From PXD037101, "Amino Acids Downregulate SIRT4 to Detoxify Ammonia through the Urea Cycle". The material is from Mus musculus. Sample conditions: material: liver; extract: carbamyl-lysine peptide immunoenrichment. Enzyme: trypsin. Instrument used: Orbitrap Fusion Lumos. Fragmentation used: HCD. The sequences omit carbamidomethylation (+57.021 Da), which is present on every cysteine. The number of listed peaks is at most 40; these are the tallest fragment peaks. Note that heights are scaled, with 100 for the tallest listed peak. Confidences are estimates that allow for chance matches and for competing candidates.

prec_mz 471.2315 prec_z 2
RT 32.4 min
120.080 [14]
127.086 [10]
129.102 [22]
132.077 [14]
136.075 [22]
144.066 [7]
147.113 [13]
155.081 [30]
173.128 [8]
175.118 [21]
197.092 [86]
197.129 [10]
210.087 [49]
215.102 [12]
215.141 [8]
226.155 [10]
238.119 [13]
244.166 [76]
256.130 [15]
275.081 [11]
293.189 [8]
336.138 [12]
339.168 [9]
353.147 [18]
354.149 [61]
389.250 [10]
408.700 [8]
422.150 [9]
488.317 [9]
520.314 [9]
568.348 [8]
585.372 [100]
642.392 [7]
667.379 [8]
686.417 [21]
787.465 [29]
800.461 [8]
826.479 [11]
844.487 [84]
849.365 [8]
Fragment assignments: y1 (147.113), y2 (244.166), y4 (520.314), y5 (667.379), b2 (275.081), b3 (422.150), y1-H2O (129.102), y2-H2O (226.155), immonium F (120.080), immonium Y (136.075)
Shortlist:
- NCFYIPK - 0.95
Mods: only the fixed ones; Molecular formula: C44H64N10O11S; Calculated monoisotopic mass: 940.4477 Da; Precursor mass error: +0.8 ppm; Bond coverage: 4 of 6; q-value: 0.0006; Source protein: Kynureninase (Kynu, Q9CXF0); Position in protein: 44-50; Protein's organism: Mus musculus; Observed mass: 940.448 Da